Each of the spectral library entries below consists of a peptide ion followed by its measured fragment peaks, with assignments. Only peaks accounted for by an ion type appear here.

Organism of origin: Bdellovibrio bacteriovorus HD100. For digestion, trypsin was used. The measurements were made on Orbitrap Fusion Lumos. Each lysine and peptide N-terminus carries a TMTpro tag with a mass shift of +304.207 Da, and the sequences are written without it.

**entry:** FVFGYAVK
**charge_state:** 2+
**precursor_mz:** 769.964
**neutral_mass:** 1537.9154
MZ,int,Ion
305.214,44,whole tag
424.288,25,a_1
451.320,100,y_1
452.283,94,b_1
523.355,21,a_2
550.389,36,y_2
551.350,57,b_2
621.424,35,y_3
670.422,15,a_3
698.418,38,b_3
755.438,35,b_4
784.486,11,y_4
841.509,42,y_5
890.513,23,a_5
918.502,47,b_5
988.579,43,y_6
989.540,58,b_6
1087.642,22,y_7
1088.613,41,b_7
$$$$
Assignment confidence: confident

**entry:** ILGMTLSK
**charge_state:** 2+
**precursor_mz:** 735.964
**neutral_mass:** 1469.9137
MZ,int,Ion
305.214,41,whole tag
390.303,43,a_1
418.298,100,b_1
451.319,35,y_1
503.389,5,a_2
531.382,44,b_2
538.352,43,y_2
588.404,28,b_3
651.436,25,y_3
691.447,9,a_4
719.443,32,b_4
726.957,10,p-H2O++
752.484,29,y_4
802.486,10,b_5-H2O
820.492,30,b_5
883.527,14,y_5
915.568,10,b_6-H2O
933.577,21,b_6
940.543,49,y_6
1020.606,19,b_7
1053.629,53,y_7
$$$$
Assignment confidence: confident

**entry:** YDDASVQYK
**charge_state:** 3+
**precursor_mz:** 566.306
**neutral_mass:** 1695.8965
MZ,int,Ion
305.215,20,whole tag
451.320,100,y_1
468.278,15,b_1
583.304,24,b_2
614.384,88,y_2
698.332,68,b_3
725.417,28,y_3-NH3
741.375,6,a_4
742.443,24,y_3
769.368,38,b_4
828.405,12,a_5
838.391,85,b_5-H2O
856.401,62,b_5
927.472,7,a_6
937.461,6,b_6-H2O
955.469,8,b_6
$$$$
Assignment confidence: confident

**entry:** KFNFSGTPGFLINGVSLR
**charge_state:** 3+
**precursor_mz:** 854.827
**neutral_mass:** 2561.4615
MZ,int,Ion
302.149,7,internal PGF
369.261,7,b_1++
415.233,6,internal PGFL
499.816,16,b_3++
531.323,10,y_5
573.350,14,b_4++
586.841,7,y_11++
616.866,15,b_5++
645.371,38,y_6
686.895,7,b_7-H2O++
695.900,43,b_7++
758.449,19,y_7
772.937,10,b_9++
846.471,14,b_10++
848.821,15,p-H2O+++
871.533,16,y_8
903.013,12,b_11++
1018.602,8,y_9
1075.622,16,y_10
1129.630,6,b_16-NH3++
1172.675,100,y_11
1273.723,8,y_12
1330.744,23,y_13
1390.794,6,b_7
1417.775,25,y_14
1564.842,12,y_15
1678.885,11,y_16
1825.954,17,y_17
$$$$
Assignment confidence: confident

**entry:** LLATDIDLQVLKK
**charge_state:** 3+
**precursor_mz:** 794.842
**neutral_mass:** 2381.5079
MZ,int,Ion
305.214,46,whole tag
390.302,21,a_1
418.298,100,b_1
442.313,16,y_2++
451.320,92,y_1
498.856,34,y_3++
531.381,61,b_2
548.386,29,y_4++
602.419,52,b_3
668.960,26,y_6++
703.468,21,b_4
783.018,19,y_8++
789.172,20,p-NH3+++
818.492,80,b_5
883.625,35,y_2
926.573,14,y_11++
927.073,19,y_11++ isotope
931.580,23,b_6
966.605,14,b_12++
983.115,28,y_12++
996.707,46,y_3
1046.604,74,b_7
1095.775,29,y_4
1287.745,17,b_9
1451.947,12,y_7
$$$$
Assignment confidence: confident

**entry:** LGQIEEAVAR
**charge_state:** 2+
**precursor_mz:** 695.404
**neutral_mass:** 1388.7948
MZ,int,Ion
305.214,52,whole tag
390.301,36,a_1
416.261,79,y_4
418.298,47,b_1
545.302,55,y_5
603.377,54,b_3
716.458,44,b_4
787.430,21,y_7
845.501,25,b_5
972.507,100,y_9
974.547,40,b_6
1045.586,49,b_7
1144.647,25,b_8
$$$$
Assignment confidence: confident